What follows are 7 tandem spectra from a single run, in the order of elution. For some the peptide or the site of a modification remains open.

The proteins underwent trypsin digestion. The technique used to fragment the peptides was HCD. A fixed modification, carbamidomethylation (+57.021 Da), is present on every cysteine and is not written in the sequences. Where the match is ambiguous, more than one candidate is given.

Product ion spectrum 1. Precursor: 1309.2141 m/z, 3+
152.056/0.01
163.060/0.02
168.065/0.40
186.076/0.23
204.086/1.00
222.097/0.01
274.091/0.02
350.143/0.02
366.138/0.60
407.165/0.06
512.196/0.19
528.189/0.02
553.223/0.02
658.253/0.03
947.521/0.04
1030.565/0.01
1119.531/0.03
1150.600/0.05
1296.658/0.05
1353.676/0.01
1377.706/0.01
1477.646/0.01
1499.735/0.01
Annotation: none
Candidates, best first: unassigned

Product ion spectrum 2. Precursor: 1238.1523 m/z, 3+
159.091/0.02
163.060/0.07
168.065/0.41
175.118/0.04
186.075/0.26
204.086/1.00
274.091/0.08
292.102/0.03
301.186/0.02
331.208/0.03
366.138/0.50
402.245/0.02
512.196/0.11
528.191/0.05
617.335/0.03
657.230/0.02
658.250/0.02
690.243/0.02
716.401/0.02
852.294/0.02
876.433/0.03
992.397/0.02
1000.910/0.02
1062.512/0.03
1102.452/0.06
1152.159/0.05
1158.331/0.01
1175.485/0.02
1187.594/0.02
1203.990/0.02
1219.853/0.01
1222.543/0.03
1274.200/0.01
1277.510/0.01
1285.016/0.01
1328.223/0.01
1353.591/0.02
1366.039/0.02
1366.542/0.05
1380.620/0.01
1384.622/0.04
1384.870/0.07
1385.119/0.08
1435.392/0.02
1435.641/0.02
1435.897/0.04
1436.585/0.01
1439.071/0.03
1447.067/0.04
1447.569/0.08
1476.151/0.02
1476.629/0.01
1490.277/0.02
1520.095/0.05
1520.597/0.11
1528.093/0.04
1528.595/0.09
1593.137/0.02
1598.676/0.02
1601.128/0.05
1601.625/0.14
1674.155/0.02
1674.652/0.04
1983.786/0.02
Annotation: y_1 +R at 175.12, y_3 +GV at 331.21, y_4 +A at 402.25, y_6 +NT at 617.34, y_7 +V at 716.40, y_8 +C at 876.43, y_9 +W at 1062.51, y_10 +C at 1222.54, y_11 +M at 1353.59, y_14 +GTS at 1598.68, ox HexNAc-2H2O at 168.07, ox HexNAc-H2O at 186.08, ox HexNAc at 204.09, ox HexHexNAc at 366.14, ox HexHexNAcFuc at 512.20, ox Hex2HexNAc at 528.19, Y0 2+ at 1000.91, Y1 2+ at 1102.45, Y1+Fuc 2+ at 1175.49, Y2 2+ at 1203.99, Y3 2+ at 1285.02, Y4 2+ at 1366.04, Y5 2+ at 1447.07, W immonium at 159.09, Y4 2+ iso1 at 1366.54, Y5 2+ iso1 at 1447.57
Candidates, best first:
#1 QCNGTSMCWCVNTAGVR, glycosylated (about 1712 Da of glycan, composition uncertain) (90%)

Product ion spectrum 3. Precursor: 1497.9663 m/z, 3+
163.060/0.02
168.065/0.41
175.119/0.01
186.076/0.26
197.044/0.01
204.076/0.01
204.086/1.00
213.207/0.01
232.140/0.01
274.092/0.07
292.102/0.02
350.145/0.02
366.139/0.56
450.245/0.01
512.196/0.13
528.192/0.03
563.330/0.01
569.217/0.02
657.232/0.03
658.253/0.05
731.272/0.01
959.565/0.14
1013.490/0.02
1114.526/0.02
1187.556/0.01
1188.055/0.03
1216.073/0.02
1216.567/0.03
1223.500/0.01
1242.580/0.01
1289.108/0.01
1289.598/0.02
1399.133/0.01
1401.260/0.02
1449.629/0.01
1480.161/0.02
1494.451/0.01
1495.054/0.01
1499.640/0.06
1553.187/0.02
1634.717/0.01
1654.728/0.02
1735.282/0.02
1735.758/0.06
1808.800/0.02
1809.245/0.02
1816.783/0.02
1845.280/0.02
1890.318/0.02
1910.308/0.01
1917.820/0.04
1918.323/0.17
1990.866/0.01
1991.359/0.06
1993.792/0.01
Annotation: y_1 +R at 175.12, y_2 +G at 232.14, y_4 +AF at 450.25, y_5 +I at 563.33, y_9 at 959.57, ox HexNAc-2H2O at 168.07, ox HexNAc-H2O at 186.08, ox HexNAc at 204.09, ox NeuAc-H2O at 274.09, ox NeuAc at 292.10, ox HexHexNAc at 366.14, ox HexHexNAcFuc at 512.20, ox Hex2HexNAc at 528.19, ox HexHexNAcNeuAc at 657.23, Y1 2+ at 1114.53, Y1+Fuc 2+ at 1187.56, Y2 2+ at 1216.07, Y1+Fuc 2+ iso1 at 1188.06, Y2 2+ iso1 at 1216.57
Candidates, best first:
#1 SSCGKEN[Glycan:HexNAc6Hex5Fuc1NeuAc1]TSDPSLVIAFGR as its M+1 isotope (90%)
Modified residues: an N-glycan of composition HexNAc6Hex5Fuc1NeuAc1 on N7
Formula: C179H292N32O98S
Bonds covered: 5 of 18
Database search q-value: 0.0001

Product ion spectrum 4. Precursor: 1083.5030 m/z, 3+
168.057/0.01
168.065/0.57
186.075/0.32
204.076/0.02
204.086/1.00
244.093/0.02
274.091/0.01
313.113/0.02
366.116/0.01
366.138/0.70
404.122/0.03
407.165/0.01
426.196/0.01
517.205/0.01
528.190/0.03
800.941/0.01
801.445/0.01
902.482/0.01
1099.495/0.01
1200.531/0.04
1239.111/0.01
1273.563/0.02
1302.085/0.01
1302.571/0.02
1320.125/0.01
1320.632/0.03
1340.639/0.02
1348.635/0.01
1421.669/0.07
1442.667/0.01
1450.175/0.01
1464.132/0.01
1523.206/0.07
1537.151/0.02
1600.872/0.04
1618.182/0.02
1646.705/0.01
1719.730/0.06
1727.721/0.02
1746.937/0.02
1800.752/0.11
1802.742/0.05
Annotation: none
Candidates, best first: no peptide assigned

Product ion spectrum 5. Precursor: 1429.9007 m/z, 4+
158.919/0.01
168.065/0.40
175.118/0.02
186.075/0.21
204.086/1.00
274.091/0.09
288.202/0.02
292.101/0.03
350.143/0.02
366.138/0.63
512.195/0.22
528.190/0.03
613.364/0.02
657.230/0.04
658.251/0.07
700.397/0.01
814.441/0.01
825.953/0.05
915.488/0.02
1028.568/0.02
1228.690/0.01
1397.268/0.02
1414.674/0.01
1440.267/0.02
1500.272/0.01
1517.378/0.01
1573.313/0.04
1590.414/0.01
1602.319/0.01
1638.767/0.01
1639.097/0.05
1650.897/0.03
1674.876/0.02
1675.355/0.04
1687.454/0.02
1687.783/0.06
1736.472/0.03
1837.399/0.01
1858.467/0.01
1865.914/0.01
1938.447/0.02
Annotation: y_1 +R at 175.12, y_2 +L at 288.20, y_5 +PVE at 613.36, y_6 +S at 700.40, y_7 +N at 814.44, y_8 +T at 915.49, y_9 +L at 1028.57, y_11 +TV at 1228.69, y_15 at 1650.90, y_15 2+ at 825.95, ox HexNAc-2H2O at 168.07, ox HexNAc-H2O at 186.08, ox HexNAc at 204.09, ox NeuAc-H2O at 274.09, ox NeuAc at 292.10, ox HexHexNAc at 366.14, ox HexHexNAcFuc at 512.20, ox Hex2HexNAc at 528.19, ox HexHexNAcNeuAc at 657.23, Y1 2+ at 1500.27, Y1+Fuc 2+ at 1573.31
Candidates, best first:
#1 RSNYTPITNVPPEVTVLTNSPVELR with an N-glycan of about 2920 Da, composition not settled (90%)

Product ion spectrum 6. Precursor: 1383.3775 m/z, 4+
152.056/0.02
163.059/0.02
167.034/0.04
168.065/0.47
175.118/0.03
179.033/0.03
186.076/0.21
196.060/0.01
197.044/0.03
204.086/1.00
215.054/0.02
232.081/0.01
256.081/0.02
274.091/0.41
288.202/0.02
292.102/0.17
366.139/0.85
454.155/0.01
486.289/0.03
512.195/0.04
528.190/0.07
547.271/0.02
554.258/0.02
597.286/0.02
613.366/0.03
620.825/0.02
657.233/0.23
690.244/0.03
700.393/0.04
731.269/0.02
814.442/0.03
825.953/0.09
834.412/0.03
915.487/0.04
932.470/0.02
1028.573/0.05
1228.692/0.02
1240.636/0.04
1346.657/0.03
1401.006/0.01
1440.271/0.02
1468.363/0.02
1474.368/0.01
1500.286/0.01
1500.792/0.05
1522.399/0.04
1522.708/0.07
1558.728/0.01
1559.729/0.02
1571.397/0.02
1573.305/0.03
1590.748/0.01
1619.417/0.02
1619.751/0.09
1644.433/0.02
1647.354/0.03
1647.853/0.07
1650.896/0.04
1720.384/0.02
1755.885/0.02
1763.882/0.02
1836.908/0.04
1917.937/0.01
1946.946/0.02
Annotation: y_1 +R at 175.12, y_2 +L at 288.20, y_5 +PVE at 613.37, y_6 +S at 700.39, y_7 +N at 814.44, y_8 +T at 915.49, y_9 +L at 1028.57, y_11 +TV at 1228.69, y_15 at 1650.90, y_15 2+ at 825.95, ox HexNAc-2H2O at 168.07, ox HexNAc-H2O at 186.08, ox HexNAc at 204.09, ox NeuAc-H2O at 274.09, ox NeuAc at 292.10, ox HexHexNAc at 366.14, ox HexHexNAcFuc at 512.20, ox Hex2HexNAc at 528.19, ox HexHexNAcNeuAc at 657.23, Y1 2+ at 1500.29, Y1+Fuc 2+ at 1573.31, Y4 2+ at 1763.88, Y1 2+ iso1 at 1500.79
Candidates, best first:
#1 RSNYTPITNVPPEVTVLTNSPVELR with an N-glycan of about 2733 Da, composition not settled, taking the precursor as the M+1 isotope peak (90%)

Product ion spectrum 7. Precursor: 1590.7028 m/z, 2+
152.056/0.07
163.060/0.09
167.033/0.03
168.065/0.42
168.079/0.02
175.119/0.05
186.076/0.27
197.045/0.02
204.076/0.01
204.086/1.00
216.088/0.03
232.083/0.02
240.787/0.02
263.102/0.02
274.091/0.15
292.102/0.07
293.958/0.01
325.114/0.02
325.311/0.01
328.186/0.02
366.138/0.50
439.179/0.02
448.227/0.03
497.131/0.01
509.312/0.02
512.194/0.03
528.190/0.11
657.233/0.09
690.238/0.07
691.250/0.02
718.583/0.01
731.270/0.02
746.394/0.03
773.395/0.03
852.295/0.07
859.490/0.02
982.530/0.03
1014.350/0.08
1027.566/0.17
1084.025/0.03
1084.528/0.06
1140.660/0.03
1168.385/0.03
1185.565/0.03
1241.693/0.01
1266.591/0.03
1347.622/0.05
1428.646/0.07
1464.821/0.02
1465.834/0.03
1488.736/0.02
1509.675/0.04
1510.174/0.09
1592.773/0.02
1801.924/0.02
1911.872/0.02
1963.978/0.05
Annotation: y_1 +R at 175.12, y_3 +SW at 448.23, y_6 +NLA at 746.39, y_7 +L at 859.49, y_9 +PA at 1027.57, y_10 +L at 1140.66, y_11 +T at 1241.69, y_13 +CS at 1488.74, b_2 +DF at 263.10, ox HexNAc-2H2O at 168.07, ox HexNAc-H2O at 186.08, ox HexNAc at 204.09, ox HexHexNAc at 366.14, ox Hex2HexNAc at 528.19, Y1 2+ at 1084.03, Y2 2+ at 1185.57, Y3 2+ at 1266.59, Y4 2+ at 1347.62, Y5 2+ at 1428.65, Y0 at 1963.98, Y1 2+ iso1 at 1084.53
Candidates, best first:
#1 DFVNCSTLPALNLASWR, glycosylated (about 1216 Da of glycan, composition uncertain) (90%)